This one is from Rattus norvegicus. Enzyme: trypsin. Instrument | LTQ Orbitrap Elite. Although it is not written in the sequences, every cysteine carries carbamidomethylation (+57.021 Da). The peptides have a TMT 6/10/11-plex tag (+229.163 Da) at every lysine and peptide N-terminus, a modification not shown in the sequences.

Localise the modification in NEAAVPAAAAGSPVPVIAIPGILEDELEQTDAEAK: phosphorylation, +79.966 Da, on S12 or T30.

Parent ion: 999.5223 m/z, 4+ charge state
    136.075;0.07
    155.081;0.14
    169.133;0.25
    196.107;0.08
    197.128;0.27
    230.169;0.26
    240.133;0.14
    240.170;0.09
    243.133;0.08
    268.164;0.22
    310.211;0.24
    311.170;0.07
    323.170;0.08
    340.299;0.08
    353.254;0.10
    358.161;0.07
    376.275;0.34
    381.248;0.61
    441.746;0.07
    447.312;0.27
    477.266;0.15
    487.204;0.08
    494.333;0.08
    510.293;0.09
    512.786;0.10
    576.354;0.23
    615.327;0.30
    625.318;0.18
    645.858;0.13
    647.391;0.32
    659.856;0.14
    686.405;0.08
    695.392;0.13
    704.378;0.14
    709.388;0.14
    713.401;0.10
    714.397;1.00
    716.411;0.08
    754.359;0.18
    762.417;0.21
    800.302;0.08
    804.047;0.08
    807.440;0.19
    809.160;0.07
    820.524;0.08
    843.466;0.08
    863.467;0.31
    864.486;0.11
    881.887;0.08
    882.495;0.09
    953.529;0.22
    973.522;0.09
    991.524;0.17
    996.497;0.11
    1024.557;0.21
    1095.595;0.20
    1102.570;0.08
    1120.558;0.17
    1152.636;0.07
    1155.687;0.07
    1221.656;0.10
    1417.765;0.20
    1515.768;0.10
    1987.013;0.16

The fragment evidence, y6 at 863.467, y7 at 991.524 and y8 at 1120.558, agrees with S12 but not with T30. site: S12 | peptide: NEAAVPAAAAGS[Phospho]PVPVIAIPGILEDELEQTDAEAK.

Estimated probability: 99%
Fragment assignments: b5 714.397 | int PVIA 381.248 | y1 376.275 | y4 647.391 | y6 863.467 | b4 615.327 | y2 447.312 | int VP 197.128 | cleaved tag 230.169 | int VP-CO 169.133 | int PVI 310.211 | y3 576.354 | int AVP 268.164 | b8 953.529 | b9 1024.557 | y5 762.417 | b10 1095.595 | b14-H3PO4 1417.765 | int PGILED 625.318 | y8 1120.558 | y7 991.524 | y16 1987.013 | int PG 155.081 | int PAA 240.133 | b7-H2O 864.486 | b12-H3PO4 1221.656 | b7 882.495 | y7-H2O 973.522 | int PGILE 510.293 | a5 686.405 | int LEDE 487.204 | int PVIAI 494.333 | int LE 243.133 | y8-H2O 1102.570 | int LED 358.161 | int PAAA 311.170